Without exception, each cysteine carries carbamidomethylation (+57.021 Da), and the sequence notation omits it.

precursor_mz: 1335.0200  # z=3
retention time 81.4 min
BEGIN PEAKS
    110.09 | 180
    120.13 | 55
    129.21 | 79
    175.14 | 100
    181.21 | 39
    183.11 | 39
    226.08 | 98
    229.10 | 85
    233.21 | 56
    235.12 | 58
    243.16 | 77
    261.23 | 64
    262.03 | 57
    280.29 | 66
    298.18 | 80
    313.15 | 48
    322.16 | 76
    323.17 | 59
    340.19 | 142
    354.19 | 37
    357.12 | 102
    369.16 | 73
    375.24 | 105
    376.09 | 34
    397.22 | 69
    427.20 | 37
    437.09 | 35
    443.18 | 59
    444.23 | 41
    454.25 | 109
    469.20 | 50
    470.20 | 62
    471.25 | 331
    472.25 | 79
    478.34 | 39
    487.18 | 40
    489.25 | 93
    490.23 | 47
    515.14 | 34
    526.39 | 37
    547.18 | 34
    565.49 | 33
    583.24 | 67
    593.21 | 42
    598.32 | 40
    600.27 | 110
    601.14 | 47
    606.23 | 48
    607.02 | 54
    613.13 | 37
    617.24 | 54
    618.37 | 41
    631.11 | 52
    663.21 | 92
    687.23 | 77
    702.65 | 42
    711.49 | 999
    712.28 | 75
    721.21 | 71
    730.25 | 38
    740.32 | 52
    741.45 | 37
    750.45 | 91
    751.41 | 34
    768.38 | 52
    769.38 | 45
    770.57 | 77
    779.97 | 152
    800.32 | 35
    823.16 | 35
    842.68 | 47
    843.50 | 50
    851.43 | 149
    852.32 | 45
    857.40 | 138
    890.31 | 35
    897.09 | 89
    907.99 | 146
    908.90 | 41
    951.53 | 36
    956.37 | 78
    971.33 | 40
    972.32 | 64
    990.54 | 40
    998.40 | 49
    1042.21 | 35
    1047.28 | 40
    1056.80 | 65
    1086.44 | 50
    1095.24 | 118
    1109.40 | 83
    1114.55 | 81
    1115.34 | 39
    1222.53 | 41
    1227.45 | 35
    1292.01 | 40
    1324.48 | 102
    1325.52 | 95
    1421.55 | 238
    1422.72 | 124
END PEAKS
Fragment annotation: y1 175.14, y4 471.25, y5 600.27, y6 687.23, y7 800.32, y8 857.40, y11 1114.55, y13²⁺ 663.21, y14 1421.55, y14²⁺ 711.49, y15²⁺ 779.97, y17²⁺ 897.09, y21²⁺ 1095.24, b2 261.23, b3 375.24, b4 489.25, b5 617.24, b7 843.50, b8 972.32, b9 1109.40, b10 1222.53, b14²⁺ 851.43, b15²⁺ 907.99, y2-NH3 229.10, y4-NH3 454.25, b2-H2O 243.16, a2 233.21, b3-H2O or y3-NH3 357.12, y13 or y25-H2O²⁺ 1324.48, Imm-H 110.09, Imm-F 120.13, b3 isotope 376.09, y5 isotope 601.14, y14 isotope 1422.72
Likeliest peptide: LFNNKPEEHLDYSNIPTVVFSHPPIGTVGLSEPQAR
ID confidence: 0.99
Error: +2.6 ppm | Backbone bonds with an ion: 21 of 35 | Residues whose order the peaks leave open: L1-F2, P6-E7, D11-N14, P16-V19, F20-S21, P24-I25, G26-V28, P33-A35

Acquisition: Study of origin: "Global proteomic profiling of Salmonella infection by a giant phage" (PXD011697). The sample analysed here came from Salmonella phage SPN3US. Sample conditions: material: cells; medium: M9CA medium with glucose. Proteins were proteolysed with trypsin. Spectra were acquired on Orbitrap Fusion Lumos. Fragment m/z values are accurate only to about 0.5.